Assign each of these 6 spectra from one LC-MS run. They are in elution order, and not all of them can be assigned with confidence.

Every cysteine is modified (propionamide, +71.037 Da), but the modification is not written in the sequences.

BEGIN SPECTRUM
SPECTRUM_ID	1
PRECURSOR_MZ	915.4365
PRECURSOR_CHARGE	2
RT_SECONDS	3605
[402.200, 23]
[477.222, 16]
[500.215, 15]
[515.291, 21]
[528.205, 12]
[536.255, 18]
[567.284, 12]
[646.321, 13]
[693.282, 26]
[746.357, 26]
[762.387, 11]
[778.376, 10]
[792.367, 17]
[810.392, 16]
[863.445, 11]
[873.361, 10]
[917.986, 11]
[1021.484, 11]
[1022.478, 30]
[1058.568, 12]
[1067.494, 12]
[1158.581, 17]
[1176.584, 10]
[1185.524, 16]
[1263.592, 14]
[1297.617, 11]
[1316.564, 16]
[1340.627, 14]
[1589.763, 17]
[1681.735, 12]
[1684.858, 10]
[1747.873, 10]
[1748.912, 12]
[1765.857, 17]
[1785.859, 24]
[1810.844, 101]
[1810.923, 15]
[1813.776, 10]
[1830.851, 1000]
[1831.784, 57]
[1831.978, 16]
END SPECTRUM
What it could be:
- INVYYNEATGGNYVPR, uncertain, 60%
- something unlisted, uncertain, 40%
Matched peaks: [(762.387, "y7"), (863.445, "y8"), (1340.627, "y12")]

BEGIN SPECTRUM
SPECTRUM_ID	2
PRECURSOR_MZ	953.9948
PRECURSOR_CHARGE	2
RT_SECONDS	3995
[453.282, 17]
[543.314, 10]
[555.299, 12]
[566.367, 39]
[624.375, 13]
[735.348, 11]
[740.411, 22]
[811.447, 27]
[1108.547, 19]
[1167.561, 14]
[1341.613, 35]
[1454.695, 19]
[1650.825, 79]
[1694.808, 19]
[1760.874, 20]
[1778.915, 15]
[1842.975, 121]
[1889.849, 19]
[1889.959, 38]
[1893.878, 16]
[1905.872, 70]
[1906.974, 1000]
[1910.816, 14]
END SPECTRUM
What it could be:
- AGKPVICATQM[Oxidation]LESMIK, uncertain, 60%
- AGKPVICATQMLESM[Oxidation]IK, outside chance, 30%
The fragments leave the site open.
Protein: Pyruvate kinase PKM (PKM, P14618)
Matched peaks, assuming the first: [(1167.561, "y10"), (1341.613, "y11"), (1454.695, "y12"), (1650.825, "y14"), (1778.915, "y15"), (453.282, "b5"), (566.367, "b6"), (740.411, "b7"), (811.447, "b8"), (1760.874, "b16"), (1906.974, "precursor")]

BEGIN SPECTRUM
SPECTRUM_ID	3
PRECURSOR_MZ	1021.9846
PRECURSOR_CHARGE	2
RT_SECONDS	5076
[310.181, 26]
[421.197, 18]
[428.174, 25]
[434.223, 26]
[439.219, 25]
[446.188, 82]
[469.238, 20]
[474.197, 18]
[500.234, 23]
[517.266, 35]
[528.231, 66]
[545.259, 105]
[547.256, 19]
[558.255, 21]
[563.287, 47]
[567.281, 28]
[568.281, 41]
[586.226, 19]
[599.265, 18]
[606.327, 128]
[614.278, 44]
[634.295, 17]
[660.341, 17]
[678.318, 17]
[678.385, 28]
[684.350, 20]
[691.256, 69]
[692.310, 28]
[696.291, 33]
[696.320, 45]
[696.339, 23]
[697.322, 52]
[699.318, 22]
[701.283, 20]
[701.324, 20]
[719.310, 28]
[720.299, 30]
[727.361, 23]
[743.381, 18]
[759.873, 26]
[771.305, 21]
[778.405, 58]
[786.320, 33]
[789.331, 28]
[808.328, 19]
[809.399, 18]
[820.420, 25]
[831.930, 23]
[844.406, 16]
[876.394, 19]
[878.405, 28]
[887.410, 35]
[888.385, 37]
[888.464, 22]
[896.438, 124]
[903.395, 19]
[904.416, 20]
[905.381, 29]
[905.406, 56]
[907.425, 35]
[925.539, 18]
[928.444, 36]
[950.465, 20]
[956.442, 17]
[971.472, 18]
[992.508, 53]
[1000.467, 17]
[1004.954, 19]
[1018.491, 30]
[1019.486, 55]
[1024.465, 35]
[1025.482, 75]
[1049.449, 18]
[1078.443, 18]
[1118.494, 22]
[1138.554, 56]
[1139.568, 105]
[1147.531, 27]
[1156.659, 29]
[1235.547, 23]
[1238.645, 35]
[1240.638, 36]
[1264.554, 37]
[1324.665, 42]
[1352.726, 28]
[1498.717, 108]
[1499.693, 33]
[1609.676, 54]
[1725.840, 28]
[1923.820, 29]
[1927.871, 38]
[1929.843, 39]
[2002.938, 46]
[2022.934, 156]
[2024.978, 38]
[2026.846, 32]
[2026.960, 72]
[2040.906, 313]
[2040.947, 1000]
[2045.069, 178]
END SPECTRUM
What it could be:
- TSEQVCSVLESLEQEYK, secure, 99%
Protein: Triple functional domain protein (TRIO, O75962)
Matched peaks: [(310.181, "y2"), (439.219, "y3"), (567.281, "y4"), (696.320, "y5"), (809.399, "y6"), (896.438, "y7"), (1025.482, "y8"), (1138.554, "y9"), (1324.665, "y11"), (1498.717, "y12"), (1725.840, "y14"), (971.472, "y16++"), (446.188, "b4"), (545.259, "b5"), (719.310, "b6"), (905.406, "b8"), (1018.491, "b9"), (1147.531, "b10"), (678.318, "y5-H2O"), (428.174, "b4-H2O"), (528.231, "b5-NH3"), (701.283, "b6-H2O"), (887.410, "b8-H2O"), (888.385, "b8-NH3"), (1000.467, "b9-H2O"), (517.266, "a5"), (500.234, "internal LEQE")]

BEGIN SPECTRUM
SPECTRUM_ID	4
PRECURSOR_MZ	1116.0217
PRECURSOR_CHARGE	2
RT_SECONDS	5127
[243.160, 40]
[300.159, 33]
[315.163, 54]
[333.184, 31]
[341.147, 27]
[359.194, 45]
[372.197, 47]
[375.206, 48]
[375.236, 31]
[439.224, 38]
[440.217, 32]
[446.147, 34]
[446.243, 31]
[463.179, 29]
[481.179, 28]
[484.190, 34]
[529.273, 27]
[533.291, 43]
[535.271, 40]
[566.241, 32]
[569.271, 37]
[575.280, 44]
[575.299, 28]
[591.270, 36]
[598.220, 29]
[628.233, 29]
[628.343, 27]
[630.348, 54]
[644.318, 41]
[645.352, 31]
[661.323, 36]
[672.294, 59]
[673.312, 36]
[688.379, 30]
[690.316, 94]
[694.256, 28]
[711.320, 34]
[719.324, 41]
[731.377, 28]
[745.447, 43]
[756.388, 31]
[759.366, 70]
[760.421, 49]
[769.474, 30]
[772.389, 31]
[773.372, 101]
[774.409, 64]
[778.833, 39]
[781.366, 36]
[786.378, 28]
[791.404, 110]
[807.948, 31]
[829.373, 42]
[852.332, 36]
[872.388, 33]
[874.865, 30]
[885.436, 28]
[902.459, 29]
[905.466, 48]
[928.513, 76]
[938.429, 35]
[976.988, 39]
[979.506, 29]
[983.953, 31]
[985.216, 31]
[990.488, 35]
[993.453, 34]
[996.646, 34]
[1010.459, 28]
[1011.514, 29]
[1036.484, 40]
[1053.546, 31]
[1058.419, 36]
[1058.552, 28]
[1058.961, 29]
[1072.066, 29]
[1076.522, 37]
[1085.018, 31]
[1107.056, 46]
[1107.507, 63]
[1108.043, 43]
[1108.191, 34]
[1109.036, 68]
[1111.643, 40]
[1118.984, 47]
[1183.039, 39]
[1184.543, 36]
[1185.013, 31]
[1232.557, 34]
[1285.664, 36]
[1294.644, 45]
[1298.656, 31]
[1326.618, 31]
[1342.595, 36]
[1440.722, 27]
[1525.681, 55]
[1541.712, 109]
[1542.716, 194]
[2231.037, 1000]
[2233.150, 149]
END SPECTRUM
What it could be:
- VFQAENPFDFM[Oxidation]ENISLEGK, probable, 90%
Protein: Ribonucleoside-diphosphate reductase subunit M2 B (RRM2B, Q7LG56)
Matched peaks: [(533.291, "y5"), (760.421, "y7"), (1036.484, "y9"), (1542.716, "y13"), (375.206, "b3"), (446.243, "b4"), (575.280, "b5"), (786.378, "b7"), (1342.595, "b11"), (315.163, "y3-H2O"), (1525.681, "y13-NH3"), (983.953, "y17-H2O++"), (672.294, "b6-NH3"), (1107.507, "precursor-NH3++"), (2231.037, "precursor")]

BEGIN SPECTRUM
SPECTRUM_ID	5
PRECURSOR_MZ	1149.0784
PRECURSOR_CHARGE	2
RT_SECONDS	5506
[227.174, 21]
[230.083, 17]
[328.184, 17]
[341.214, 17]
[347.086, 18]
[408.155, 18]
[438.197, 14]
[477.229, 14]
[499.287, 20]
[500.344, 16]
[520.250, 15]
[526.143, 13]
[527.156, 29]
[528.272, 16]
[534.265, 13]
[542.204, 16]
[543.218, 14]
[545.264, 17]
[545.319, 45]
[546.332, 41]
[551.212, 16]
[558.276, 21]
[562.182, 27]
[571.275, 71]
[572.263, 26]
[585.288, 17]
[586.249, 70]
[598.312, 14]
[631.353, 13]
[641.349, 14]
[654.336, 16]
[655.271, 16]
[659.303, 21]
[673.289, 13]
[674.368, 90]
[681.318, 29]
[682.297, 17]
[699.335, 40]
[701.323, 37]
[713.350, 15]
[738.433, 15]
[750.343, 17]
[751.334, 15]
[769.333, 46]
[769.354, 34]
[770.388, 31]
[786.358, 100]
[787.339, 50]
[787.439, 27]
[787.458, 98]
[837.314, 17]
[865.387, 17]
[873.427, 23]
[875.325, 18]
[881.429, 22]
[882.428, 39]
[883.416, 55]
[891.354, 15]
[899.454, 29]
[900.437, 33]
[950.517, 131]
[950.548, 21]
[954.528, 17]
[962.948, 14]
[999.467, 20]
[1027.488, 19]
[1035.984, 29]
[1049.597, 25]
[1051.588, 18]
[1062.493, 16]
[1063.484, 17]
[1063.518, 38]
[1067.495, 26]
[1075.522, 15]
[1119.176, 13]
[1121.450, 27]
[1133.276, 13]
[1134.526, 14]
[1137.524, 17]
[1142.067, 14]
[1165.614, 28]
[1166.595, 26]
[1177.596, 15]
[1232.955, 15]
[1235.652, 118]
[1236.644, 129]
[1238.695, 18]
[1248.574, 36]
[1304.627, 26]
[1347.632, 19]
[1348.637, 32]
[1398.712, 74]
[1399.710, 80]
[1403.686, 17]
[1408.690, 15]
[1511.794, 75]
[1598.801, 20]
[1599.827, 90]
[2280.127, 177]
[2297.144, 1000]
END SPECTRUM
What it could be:
- IINDDQSLYADVYLEDGLIK, secure, 99%
Protein: Dihydropyrimidinase-related protein 1 (CRMP1, Q14194)
Matched peaks: [(545.319, "y5"), (674.368, "y6"), (787.458, "y7"), (950.517, "y8"), (1049.597, "y9"), (1235.652, "y11"), (1398.712, "y12"), (1511.794, "y13"), (1598.801, "y14"), (1035.984, "y18++"), (227.174, "b2"), (341.214, "b3"), (571.275, "b5"), (699.335, "b6"), (786.358, "b7"), (899.454, "b8"), (1062.493, "b9"), (1248.574, "b11"), (1347.632, "b12"), (1027.488, "y18-NH3++"), (681.318, "b6-H2O"), (682.297, "b6-NH3"), (769.333, "b7-NH3"), (881.429, "b8-H2O"), (882.428, "b8-NH3"), (2297.144, "precursor"), (1399.710, "y12 M+1")]

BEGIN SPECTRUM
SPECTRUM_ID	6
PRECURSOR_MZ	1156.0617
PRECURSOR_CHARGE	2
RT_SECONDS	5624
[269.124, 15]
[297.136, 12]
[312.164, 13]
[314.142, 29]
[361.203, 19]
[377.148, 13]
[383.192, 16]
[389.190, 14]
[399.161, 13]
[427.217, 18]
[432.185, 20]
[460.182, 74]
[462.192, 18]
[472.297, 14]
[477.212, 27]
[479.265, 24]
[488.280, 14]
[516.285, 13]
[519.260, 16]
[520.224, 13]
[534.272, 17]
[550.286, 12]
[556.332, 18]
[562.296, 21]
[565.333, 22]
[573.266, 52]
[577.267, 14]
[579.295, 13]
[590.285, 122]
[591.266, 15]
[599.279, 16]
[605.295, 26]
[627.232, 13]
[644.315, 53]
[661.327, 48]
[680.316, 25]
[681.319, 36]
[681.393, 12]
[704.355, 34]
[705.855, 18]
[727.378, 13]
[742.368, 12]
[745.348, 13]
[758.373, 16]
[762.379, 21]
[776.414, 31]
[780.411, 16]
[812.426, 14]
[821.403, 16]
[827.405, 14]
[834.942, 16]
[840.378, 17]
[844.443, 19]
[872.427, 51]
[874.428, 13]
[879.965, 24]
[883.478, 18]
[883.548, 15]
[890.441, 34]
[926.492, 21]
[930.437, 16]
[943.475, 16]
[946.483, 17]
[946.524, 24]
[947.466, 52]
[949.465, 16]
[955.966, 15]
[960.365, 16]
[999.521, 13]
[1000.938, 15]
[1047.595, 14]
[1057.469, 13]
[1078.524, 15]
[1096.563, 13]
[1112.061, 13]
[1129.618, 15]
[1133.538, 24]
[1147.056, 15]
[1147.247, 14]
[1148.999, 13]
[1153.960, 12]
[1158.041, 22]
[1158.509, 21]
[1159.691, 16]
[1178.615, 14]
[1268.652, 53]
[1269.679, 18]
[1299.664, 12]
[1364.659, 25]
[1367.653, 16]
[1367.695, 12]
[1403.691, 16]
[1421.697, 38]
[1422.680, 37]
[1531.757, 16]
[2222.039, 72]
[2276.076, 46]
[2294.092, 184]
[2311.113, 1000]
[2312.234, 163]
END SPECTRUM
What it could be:
- QNAYIATQGPLPETM[Oxidation]GDFWR, probable, 90%
Protein: Receptor-type tyrosine-protein phosphatase F (PTPRF, P10586)
Matched peaks: [(361.203, "y2"), (680.316, "y5"), (314.142, "b3"), (477.212, "b4"), (590.285, "b5"), (661.327, "b6"), (762.379, "b7"), (890.441, "b8"), (947.466, "b9"), (460.182, "b4-NH3"), (573.266, "b5-NH3"), (644.315, "b6-NH3"), (745.348, "b7-NH3"), (872.427, "b8-H2O"), (930.437, "b9-NH3"), (562.296, "a5"), (1147.056, "precursor-H2O++")]

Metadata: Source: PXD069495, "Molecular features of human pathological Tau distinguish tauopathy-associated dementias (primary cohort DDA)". The sample derives from Homo sapiens. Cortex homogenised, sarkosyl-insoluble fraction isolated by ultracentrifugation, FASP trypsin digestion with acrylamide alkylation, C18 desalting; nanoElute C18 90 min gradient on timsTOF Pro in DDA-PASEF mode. Experimental condition: material: cerebral cortex; clinical group: chronic traumatic encephalopathy; extract: sarkosyl-insoluble fraction. Protein digestion was performed with trypsin. The peptides were measured on timsTOF Pro.